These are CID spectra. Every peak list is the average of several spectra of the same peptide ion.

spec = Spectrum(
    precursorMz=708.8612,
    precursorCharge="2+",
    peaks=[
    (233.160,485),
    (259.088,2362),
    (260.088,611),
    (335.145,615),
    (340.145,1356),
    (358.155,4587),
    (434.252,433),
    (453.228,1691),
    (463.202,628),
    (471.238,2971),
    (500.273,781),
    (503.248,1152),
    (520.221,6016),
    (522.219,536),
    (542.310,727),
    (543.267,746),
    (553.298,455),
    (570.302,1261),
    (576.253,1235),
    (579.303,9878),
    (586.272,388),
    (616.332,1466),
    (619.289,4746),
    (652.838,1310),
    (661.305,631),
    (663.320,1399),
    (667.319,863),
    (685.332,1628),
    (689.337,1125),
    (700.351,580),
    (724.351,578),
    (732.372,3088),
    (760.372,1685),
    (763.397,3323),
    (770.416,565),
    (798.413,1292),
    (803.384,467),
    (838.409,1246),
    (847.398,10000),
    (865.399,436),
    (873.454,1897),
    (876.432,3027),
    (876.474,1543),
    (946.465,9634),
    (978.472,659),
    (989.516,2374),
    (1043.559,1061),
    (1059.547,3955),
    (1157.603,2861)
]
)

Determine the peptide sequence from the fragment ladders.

Precursor (2+) at m/z 708.8612: neutral mass 1415.708 Da.

y series | from C-terminus | start H2O + H+ (19.018):
y 335.145: +316.127 = an unassigned stretch
y 463.202: +128.057 = Q
y 520.221: +57.019 = G
y 619.289: +99.068 = V
y 732.372: +113.083 = L/I
y 847.398: +115.026 = D
y 946.465: +99.067 = V
y 1059.547: +113.082 = L/I
From the last y ion up to MH+: 357.17 = an unassigned stretch

b-ion ladder, read starting at the N-terminus, from a single proton (1.007):
b2 259.088: +258.081 = a mass that would fit E + E
b3 358.155: +99.067 = V
b4 471.238: +113.083 = L/I
b5 570.302: +99.064 = V
b6 685.332: +115.030 = D
b7 798.413: +113.081 = L/I

From these steps alone: {258.081}VLVDLVGQ{316.127}. Each L may be isoleucine.

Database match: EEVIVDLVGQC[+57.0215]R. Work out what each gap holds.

- EE: calculated 258.085, observed 258.081
- C[+57.0215]R: calculated 316.132, observed 316.127
Calculated mass 1415.708 Da; observed 1415.708 Da.

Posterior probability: 99%
Explained peaks:
m/z 259.088: b2
m/z 260.088: b2 iso1
m/z 335.145: y2
m/z 340.145: b3-H2O
m/z 358.155: b3
m/z 453.228: b4-H2O
m/z 463.202: y3
m/z 471.238: b4
m/z 520.221: y4
m/z 542.310: a5
m/z 570.302: b5
m/z 619.289: y5
m/z 667.319: b6-H2O
m/z 685.332: b6
m/z 732.372: y6
m/z 770.416: a7
m/z 798.413: b7
m/z 847.398: y7
m/z 946.465: y8
m/z 1059.547: y9